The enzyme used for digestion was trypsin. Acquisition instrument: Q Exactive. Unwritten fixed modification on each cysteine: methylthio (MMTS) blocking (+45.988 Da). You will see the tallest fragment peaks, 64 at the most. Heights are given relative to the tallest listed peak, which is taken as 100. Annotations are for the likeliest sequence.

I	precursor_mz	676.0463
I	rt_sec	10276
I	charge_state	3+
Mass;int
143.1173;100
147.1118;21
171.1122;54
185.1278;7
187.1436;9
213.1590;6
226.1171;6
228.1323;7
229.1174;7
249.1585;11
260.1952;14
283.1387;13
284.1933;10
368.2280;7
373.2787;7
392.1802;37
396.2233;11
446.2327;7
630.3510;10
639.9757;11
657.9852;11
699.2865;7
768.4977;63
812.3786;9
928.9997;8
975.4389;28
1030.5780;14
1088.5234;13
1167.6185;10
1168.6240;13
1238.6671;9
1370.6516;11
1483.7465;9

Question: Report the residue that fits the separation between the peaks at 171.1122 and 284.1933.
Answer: The spacing comes out at 113.0811. That corresponds to leucine or isoleucine (L/I), residue mass 113.0841.

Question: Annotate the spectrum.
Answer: 147.1118 y1+ | 260.1952 y2+ | 373.2787 y3+ | 187.1436 y3++ | 768.4977 y7+ | 1030.5780 y9+ | 1167.6185 y10+ | 1238.6671 y11+ | 171.1122 b2+ | 284.1933 b3+ | 143.1173 a2+ | 185.1278 int LA | 213.1590 int VL | 228.1323 int NI | 229.1174 int DL | 283.1387 int PAN | 392.1802 int LYD | 396.2233 int IPAN | 1168.6240 y10+ M+1

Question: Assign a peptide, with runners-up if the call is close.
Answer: AVLYDLLAHCIPANIILK [very strong, 99%]

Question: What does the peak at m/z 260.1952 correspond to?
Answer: Peak at m/z 260.1952, assigned y2+: the last 2 residues (LK), charge 1+.

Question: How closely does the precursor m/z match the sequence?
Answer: Calc. m/z 676.0458, error +0.8 ppm.

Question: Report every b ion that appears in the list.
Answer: b2 and b3.